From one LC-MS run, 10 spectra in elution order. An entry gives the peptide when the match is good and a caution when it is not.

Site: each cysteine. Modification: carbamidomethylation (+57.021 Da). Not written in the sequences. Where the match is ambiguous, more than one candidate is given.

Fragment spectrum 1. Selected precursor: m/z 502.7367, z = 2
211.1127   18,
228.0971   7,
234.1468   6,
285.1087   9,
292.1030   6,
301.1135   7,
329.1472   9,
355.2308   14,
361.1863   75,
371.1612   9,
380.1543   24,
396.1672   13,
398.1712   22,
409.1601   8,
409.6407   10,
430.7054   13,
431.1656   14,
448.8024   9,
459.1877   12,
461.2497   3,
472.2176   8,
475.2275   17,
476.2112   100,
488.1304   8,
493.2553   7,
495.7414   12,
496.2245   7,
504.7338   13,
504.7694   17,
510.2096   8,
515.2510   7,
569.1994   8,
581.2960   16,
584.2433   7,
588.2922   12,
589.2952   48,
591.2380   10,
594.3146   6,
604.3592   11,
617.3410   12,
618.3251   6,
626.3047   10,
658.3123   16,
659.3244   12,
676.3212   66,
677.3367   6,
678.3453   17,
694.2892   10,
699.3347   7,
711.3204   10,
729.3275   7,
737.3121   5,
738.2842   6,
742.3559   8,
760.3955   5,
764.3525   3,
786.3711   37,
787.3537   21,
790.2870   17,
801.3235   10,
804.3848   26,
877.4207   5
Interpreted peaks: 361.1863 = y3 +EGR, 476.2112 = y4 +N(deam), 589.2952 = y5 +L, 676.3212 = y6 +S, 804.3848 = y7 +Q, 329.1472 = b3 +EAQ, 459.1877 = y4-NH3, 658.3123 = y6-H2O, 786.3711 = y7-H2O, 787.3537 = y7-NH3, 398.1712 = b4-H2O
Proposed sequence: EAQSLN(deam)EGR
Probability correct: 98%
Modifications: deamidation on N6; Monoisotopic mass: 1003.4571 Da; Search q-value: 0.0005; Species: Brucella abortus; Observed mass: 1003.459 Da; Residues whose order the peaks leave open: E1-A2, E7-R9

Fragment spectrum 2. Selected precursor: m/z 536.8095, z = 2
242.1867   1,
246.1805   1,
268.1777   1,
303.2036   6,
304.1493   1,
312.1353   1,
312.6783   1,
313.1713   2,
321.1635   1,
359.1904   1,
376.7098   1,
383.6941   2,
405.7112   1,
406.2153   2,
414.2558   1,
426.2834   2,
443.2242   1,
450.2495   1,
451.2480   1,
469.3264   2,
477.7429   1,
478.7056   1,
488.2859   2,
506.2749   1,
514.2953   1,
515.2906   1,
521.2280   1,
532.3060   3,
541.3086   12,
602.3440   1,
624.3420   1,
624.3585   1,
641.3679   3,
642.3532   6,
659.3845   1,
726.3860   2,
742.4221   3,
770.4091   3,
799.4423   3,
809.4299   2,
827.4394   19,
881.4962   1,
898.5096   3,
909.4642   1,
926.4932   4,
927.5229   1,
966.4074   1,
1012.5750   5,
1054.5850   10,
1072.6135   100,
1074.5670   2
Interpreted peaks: 246.1805 = y2 +VK, 303.2036 = y3 +G, 532.3060 = y5 +TQ, 426.2834 = b4, 541.3086 = b5 +D, 642.3532 = b6 +T, 770.4091 = b7 +Q, 827.4394 = b8 +G, 926.4932 = b9 +V, 514.2953 = y5-H2O, 515.2906 = y5-NH3, 742.4221 = y7-H2O, 898.5096 = y9-H2O, 450.2495 = y9-NH3^2+, 624.3420 = b6-H2O, 312.6783 = b6-H2O^2+, 313.1713 = b6-NH3^2+, 376.7098 = b7-H2O^2+, 809.4299 = b8-H2O, 405.7112 = b8-NH3^2+, 909.4642 = b9-NH3, 799.4423 = a8, 1072.6135 = prec
Proposed sequence: RGVLDTQGVK
Probability correct: 99%
Modifications: none; Monoisotopic mass: 1071.6037 Da; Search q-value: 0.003; Species: Brucella abortus; Observed mass: 1071.604 Da; Specificity: one end was not made by the enzyme; Residues whose order the peaks leave open: R1-L4

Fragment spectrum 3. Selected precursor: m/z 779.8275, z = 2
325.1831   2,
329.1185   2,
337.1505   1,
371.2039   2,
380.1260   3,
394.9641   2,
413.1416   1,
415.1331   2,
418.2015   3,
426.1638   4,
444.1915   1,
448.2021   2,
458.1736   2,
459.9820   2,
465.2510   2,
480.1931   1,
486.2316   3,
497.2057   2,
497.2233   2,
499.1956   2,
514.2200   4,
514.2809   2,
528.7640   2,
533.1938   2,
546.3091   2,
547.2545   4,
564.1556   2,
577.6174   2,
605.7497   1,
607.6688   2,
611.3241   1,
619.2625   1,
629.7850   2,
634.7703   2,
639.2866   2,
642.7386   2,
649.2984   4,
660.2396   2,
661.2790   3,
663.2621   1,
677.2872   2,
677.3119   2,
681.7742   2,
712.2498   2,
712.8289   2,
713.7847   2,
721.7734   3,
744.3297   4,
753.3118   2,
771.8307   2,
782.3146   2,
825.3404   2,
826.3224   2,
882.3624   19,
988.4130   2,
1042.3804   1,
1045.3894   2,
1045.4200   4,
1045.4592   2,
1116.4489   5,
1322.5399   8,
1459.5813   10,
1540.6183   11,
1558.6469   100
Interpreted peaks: 418.2015 = y3 +QDR, 547.2545 = y4 +E, 825.3404 = y6 +YD, 882.3624 = y7 +G, 1045.4200 = y8 +Y, 1116.4489 = y9 +A, 1459.5813 = y13, 514.2200 = b6, 677.2872 = b7 +Y, 721.7734 = y13-NH3^2+, 426.1638 = b5-NH3, 497.2057 = b6-NH3, 486.2316 = a6, 1558.6469 = prec
Proposed sequence: VN(deam)GGNAYGYDEQDR
Probability correct: 95%
Modifications: deamidation on N2; Monoisotopic mass: 1557.6332 Da; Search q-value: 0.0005; Species: Brucella abortus; Observed mass: 1557.640 Da; Residues whose order the peaks leave open: N2-N5, Y9-D10, Q12-R14

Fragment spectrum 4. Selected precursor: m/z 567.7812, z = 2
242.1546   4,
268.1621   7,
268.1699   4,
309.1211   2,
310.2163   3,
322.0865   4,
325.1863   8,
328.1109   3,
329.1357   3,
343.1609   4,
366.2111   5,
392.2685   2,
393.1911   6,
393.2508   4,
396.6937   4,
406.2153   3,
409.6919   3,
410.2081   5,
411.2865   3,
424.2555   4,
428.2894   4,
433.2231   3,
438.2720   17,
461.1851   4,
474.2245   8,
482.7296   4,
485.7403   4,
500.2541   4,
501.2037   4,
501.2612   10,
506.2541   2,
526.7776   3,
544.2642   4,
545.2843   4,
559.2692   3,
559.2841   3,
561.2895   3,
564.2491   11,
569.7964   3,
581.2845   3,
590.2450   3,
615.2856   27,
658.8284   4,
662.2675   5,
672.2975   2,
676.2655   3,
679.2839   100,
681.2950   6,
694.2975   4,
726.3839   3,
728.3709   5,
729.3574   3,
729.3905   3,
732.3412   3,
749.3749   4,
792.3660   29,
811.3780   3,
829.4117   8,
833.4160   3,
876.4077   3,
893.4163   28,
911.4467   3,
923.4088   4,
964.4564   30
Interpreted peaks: 393.1911 = y3 +M(ox)AR, 564.2491 = y5 +GN, 679.2839 = y6 +N(deam), 792.3660 = y7 +I, 396.6937 = y7^2+, 893.4163 = y8 +T, 964.4564 = y9 +A, 482.7296 = y9^2+, 242.1546 = b3 +GIA, 615.2856 = y6-CH4SO, 662.2675 = y6-NH3, 728.3709 = y7-CH4SO, 829.4117 = y8-CH4SO, 474.2245 = y9-NH3^2+, 325.1863 = b4-H2O, 438.2720 = b5-H2O, 559.2692 = prec-NH3^2+
Proposed sequence: GIATIN(deam)GNM(ox)AR
Probability correct: 95%
Modifications: deamidation on N6 and oxidation on M9; Monoisotopic mass: 1133.5499 Da; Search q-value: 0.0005; Species: Brucella abortus; Observed mass: 1133.548 Da; Residues whose order the peaks leave open: G1-I2, G7-N8, M9-R11

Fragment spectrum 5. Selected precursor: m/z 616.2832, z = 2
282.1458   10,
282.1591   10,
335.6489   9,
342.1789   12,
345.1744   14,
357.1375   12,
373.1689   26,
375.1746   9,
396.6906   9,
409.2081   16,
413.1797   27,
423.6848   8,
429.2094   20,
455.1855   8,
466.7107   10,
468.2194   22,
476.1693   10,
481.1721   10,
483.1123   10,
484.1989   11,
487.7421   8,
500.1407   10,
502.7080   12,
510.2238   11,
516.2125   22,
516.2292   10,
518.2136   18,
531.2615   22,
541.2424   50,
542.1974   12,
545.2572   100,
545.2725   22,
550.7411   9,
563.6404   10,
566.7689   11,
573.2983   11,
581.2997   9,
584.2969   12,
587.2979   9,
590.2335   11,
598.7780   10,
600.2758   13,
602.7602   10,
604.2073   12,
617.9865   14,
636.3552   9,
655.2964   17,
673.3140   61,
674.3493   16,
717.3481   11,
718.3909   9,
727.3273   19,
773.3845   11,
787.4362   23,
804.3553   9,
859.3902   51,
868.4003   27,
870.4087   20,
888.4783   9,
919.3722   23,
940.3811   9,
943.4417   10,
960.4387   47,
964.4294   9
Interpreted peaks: 545.2572 = y5, 673.3140 = y6 +Q, 859.3902 = y7 +W, 960.4387 = y8 +T, 373.1689 = b4, 655.2964 = y6-H2O, 541.2424 = b5-H2O, 345.1744 = a4, 429.2094 = int. QN(deam)GK
Proposed sequence: GDVTWQN(deam)GKPE
Probability correct: 70%
Observed mass: 1230.552 Da

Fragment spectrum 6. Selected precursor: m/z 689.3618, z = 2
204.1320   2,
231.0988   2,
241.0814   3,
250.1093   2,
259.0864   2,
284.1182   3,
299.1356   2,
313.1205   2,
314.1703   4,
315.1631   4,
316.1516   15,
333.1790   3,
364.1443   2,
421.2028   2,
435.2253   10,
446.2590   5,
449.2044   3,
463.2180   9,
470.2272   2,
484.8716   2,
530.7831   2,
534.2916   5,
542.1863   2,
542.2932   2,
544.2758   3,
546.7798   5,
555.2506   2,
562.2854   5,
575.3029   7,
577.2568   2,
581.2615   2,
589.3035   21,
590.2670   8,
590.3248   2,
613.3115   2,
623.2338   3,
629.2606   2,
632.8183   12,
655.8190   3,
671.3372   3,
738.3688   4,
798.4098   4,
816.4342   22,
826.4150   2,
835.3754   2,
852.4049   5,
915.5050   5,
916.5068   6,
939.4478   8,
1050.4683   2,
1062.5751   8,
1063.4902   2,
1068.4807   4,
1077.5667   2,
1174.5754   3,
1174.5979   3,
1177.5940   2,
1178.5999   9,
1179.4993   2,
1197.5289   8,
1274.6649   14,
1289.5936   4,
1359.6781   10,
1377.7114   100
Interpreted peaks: 204.1320 = y2 +GK, 589.3035 = y5 +NRN(deam), 816.4342 = y7 +QV, 915.5050 = y8 +V, 1062.5751 = y9 +F, 1177.5940 = y10 +D, 632.8183 = y11^2+ +S, 316.1516 = b3 +LSD, 463.2180 = b4 +F, 562.2854 = b5 +V, 1174.5754 = b10, 671.3372 = y6-NH3, 544.2758 = b5-H2O, 435.2253 = a4, 534.2916 = a5, 1377.7114 = prec, 449.2044 = int. SDFV
Proposed sequence: LSDFVQVNRN(deam)GK
Probability correct: 85%
Modifications: deamidation on N10; Monoisotopic mass: 1376.7048 Da; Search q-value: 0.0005; Species: Brucella abortus; Observed mass: 1376.709 Da; Residues whose order the peaks leave open: Q6-V7, N8-N10, G11-K12

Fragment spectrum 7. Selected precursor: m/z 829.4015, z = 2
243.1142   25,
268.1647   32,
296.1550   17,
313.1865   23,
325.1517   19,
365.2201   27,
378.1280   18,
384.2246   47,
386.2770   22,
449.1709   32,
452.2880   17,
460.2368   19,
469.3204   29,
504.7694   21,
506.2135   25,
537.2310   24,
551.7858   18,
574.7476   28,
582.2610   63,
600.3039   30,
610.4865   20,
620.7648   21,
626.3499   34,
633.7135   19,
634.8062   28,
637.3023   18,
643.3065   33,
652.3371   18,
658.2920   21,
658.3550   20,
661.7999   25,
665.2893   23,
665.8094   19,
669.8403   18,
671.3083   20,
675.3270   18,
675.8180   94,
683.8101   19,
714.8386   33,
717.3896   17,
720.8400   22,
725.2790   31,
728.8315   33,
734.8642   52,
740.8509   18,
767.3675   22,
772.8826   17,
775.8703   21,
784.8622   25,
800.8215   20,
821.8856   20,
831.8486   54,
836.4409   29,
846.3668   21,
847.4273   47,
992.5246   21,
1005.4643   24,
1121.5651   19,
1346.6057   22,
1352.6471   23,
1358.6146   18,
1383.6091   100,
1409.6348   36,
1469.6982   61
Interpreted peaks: 537.2310 = y5, 665.2893 = y6 +Q, 637.3023 = y12^2+, 313.1865 = b3 +LAQ, 384.2246 = b4 +A, 626.3499 = b6 +IE, 992.5246 = b10, 675.3270 = b13^2+ +QND, 551.7858 = b11-H2O^2+, 775.8703 = b15-NH3^2+
Proposed sequence: LAQAIEAHGTQNDFAA at M+1
Probability correct: 25%
Also possible: LAQAIEAHGTQ(deam)NDFAA (20%)
Observed mass: 1656.788 Da (M+1 peak)

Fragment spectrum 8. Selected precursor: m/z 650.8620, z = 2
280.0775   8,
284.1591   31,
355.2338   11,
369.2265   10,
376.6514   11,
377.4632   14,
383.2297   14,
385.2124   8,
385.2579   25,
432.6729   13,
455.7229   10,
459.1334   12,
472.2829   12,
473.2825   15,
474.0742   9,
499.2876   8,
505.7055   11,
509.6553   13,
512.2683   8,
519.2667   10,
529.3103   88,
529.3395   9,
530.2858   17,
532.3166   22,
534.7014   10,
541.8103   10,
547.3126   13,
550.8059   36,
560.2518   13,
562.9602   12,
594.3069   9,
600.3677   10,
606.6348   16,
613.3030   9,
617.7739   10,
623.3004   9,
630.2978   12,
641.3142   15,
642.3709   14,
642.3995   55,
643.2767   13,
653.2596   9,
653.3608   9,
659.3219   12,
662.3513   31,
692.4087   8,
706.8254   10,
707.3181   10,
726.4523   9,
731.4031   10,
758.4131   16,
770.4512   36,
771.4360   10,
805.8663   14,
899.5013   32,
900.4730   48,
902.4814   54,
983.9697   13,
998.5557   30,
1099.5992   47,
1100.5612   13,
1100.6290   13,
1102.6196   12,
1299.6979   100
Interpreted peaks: 385.2579 = y3 +PIR, 472.2829 = y4 +S, 529.3103 = y5 +G, 642.3995 = y6 +I, 770.4512 = y7 +Q, 899.5013 = y8 +E, 998.5557 = y9 +V, 1099.5992 = y10 +T, 530.2858 = b5, 771.4360 = b7 +QI, 284.1591 = b3-H2O, 383.2297 = b4-H2O, 512.2683 = b5-H2O, 641.3142 = b6-NH3
Proposed sequence: TVTVEQIGSPIR at M+1
Probability correct: 80%
Also possible: TVTVEQ(deam)IGSPIR (10%)
Species: Brucella abortus; Observed mass: 1299.709 Da (M+1 peak)

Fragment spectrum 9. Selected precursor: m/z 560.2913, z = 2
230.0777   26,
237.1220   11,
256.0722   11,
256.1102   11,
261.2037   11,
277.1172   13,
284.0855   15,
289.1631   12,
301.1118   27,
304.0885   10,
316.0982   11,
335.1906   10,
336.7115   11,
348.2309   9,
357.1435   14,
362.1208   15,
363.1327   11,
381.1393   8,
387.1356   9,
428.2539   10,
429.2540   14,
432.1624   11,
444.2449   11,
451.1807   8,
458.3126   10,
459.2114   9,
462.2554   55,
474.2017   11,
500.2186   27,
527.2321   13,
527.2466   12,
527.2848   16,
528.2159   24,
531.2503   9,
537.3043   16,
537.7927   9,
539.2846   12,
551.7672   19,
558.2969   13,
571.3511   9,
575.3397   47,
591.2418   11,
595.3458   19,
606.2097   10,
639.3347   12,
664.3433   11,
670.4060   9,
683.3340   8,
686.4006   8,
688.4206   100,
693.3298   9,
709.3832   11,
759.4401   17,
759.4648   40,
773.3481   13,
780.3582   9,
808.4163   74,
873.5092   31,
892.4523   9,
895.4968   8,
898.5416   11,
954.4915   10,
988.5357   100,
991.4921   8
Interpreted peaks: 462.2554 = y4, 575.3397 = y5 +L, 688.4206 = y6 +L, 759.4648 = y7 +A, 873.5092 = y8 +N, 988.5357 = y9 +N(deam), 432.1624 = b4, 773.3481 = b7 +LLD, 444.2449 = y4-H2O, 670.4060 = y6-H2O, 428.2539 = y8-H2O^2+, 527.2321 = b5-H2O, 528.2159 = b5-NH3, 551.7672 = prec-NH3^2+, 230.0777 = int. N(deam)N
Proposed sequence: MN(deam)NALLDSIK
Probability correct: 98%
Modifications: deamidation on N2; Monoisotopic mass: 1118.5642 Da; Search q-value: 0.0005; Species: Brucella abortus; Observed mass: 1118.568 Da; Residues whose order the peaks leave open: S8-K10

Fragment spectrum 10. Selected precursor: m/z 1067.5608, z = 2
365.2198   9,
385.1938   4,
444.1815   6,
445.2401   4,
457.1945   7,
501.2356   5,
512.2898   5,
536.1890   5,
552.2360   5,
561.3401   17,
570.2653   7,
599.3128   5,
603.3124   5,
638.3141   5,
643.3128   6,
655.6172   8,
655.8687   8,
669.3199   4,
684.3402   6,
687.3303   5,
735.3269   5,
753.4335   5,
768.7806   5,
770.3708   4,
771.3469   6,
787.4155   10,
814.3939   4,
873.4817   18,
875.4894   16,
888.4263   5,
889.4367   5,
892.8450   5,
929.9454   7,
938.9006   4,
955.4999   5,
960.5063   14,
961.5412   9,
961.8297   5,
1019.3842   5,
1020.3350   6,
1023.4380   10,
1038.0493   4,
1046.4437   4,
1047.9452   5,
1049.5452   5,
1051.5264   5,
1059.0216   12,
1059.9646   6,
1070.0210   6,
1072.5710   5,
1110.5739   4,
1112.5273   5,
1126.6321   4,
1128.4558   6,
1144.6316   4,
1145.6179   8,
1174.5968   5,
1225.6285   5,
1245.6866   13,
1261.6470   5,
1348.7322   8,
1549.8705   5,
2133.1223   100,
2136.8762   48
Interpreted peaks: 365.2198 = y3 +AFK, 561.3401 = y5 +PV, 873.4817 = y8 +PSQ, 960.5063 = y9 +S, 1144.6316 = y11 +AL, 1245.6866 = y12 +T, 687.3303 = b7, 889.4367 = b9 +TT, 1174.5968 = b12 +TAL, 1261.6470 = b13 +S, 1126.6321 = y11-H2O, 457.1945 = b5-NH3, 669.3199 = b7-H2O, 770.3708 = b8-H2O, 771.3469 = b8-NH3
Proposed sequence: SGTN(deam)INVTTTALSPSQPVAFK
Probability correct: 55%
Also possible: SGTNIN(deam)VTTTALSPSQPVAFK (25%)
Observed mass: 2133.107 Da

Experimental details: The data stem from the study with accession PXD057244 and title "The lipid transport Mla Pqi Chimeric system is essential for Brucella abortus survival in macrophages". Organism: Brucella abortus. Conditions of this sample: material: cell lysate; extract: Strep-tag affinity pull-down of MpcA (MagStrep XT beads). The digestion used trypsin. The mass spectrometer was timsTOF Pro.